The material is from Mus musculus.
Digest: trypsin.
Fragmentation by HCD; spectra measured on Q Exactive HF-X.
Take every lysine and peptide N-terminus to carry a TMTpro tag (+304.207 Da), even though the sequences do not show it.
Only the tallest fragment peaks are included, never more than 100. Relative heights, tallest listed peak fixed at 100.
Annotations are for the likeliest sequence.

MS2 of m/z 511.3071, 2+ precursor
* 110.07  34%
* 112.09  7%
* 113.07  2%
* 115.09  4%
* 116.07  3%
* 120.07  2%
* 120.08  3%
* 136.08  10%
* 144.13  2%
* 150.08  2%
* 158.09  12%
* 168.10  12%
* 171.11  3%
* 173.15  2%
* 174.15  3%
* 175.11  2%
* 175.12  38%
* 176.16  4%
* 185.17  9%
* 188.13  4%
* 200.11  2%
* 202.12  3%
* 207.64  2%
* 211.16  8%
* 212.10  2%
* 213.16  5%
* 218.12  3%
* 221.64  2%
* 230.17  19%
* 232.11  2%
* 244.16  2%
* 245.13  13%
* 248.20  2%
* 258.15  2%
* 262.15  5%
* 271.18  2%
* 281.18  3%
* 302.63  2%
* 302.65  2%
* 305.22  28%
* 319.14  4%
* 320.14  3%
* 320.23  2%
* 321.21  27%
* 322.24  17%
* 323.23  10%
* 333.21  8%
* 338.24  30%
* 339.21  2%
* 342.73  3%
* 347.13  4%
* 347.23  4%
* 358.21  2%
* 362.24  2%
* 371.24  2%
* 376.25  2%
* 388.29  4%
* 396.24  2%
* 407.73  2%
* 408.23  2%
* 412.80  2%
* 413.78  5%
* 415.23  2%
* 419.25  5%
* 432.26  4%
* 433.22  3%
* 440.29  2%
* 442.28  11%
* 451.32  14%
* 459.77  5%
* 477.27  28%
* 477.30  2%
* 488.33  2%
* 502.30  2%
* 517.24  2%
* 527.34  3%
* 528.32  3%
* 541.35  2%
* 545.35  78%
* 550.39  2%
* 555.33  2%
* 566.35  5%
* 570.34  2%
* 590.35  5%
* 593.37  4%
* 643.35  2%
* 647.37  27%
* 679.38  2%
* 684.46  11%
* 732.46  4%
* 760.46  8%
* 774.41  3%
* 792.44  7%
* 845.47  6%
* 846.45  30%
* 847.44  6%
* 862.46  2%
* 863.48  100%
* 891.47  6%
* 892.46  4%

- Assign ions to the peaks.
  y1 = 175.12, y2 = 262.15, y4 = 432.26, y5 = 545.35, b1 = 362.24, b2 = 477.27, b3 = 590.35, b4 = 647.37, b5 = 760.46, y1-NH3 = 158.09, y2-NH3 = 245.13, y3-NH3 = 358.21, y4-NH3 = 415.23, y5-H2O = 527.34, y5-NH3 = 528.32, y6-NH3 = 643.35, a5 = 732.46, p-H2O^2 = 502.30, int(GLS) = 258.15, R-NH3 immonium = 112.09, intact tag = 305.22

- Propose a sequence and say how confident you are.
  GDIGLSR
P(correct): 0.95
Other contenders: -